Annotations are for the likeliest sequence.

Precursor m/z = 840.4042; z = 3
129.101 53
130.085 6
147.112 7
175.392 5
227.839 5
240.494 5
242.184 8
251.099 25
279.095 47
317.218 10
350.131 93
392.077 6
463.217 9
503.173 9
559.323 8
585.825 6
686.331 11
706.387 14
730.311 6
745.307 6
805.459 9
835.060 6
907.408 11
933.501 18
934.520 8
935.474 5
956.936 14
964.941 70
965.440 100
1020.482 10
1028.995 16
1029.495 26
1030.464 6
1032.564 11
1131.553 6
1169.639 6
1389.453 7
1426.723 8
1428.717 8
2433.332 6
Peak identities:
147.11  y1
317.22  y3
559.32  y5
706.39  y6
805.46  y7
933.50  y8
1032.56  y9
1169.64  y10
1426.72  y12
964.94  y16^2+
1029.00  y17^2+
279.10  b2
350.13  b3
463.22  b4
907.41  b15^2+
129.10  y1-H2O
130.09  y1-NH3
242.18  y2-H2O
1020.48  y17-NH3^2+
251.10  a2
503.17  PMNC[Carbamidomethyl] internal
965.44  y16^2+ isotope
1029.50  y17^2+ isotope
Assignment: DYAIKPMNC[Carbamidomethyl]PC[Carbamidomethyl]HVQVFNQGLK - 99%
PTMs: carbamidomethylation on C9 and carbamidomethylation on C11 | Chemical formula: C110H171N31O31S3 | Calculated monoisotopic mass: 2518.1919 Da | Precursor mass error: -0.5 ppm | Observed mass: 2518.191 Da

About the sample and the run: The proteins were cleaved with trypsin. Instrument: Orbitrap Exploris 480, HCD.